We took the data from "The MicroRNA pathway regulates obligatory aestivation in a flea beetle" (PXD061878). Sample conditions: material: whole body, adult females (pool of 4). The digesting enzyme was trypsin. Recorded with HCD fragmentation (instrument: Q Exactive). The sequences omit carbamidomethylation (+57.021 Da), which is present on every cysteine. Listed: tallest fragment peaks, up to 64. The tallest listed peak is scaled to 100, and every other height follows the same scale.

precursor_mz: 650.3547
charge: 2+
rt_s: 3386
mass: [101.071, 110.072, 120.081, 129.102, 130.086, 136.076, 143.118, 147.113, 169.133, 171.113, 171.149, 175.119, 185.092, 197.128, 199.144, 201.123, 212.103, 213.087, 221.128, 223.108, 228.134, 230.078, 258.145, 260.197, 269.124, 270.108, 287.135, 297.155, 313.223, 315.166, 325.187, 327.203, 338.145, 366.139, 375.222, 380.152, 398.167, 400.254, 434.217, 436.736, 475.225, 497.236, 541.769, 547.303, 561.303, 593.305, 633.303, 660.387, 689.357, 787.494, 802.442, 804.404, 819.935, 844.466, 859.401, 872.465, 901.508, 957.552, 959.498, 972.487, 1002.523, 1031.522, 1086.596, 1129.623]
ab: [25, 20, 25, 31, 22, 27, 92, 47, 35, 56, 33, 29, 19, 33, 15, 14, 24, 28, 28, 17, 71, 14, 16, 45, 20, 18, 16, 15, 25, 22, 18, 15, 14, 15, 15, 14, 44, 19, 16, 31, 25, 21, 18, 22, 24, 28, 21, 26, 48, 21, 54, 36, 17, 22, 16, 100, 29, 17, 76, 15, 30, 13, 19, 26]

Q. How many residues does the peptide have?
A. Length: 12 residues.

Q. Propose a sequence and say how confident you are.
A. GLGLSPDIIVCR (highly likely, 90%)

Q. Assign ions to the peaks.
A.
y1 175.119
y3 434.217
y4 547.303
y5 660.387
y7 872.465
y7++ 436.736
y8 959.498
b2 171.113
b3 228.134
a2 143.118
internal GLS 258.145
Probably mixed in: NPGNLGWWDIK, charge 2, m/z 650.33; its peaks: y1 147.113, b2 212.103, y2 260.197, b3 269.124, y3 375.222, y4 561.303, y6 804.404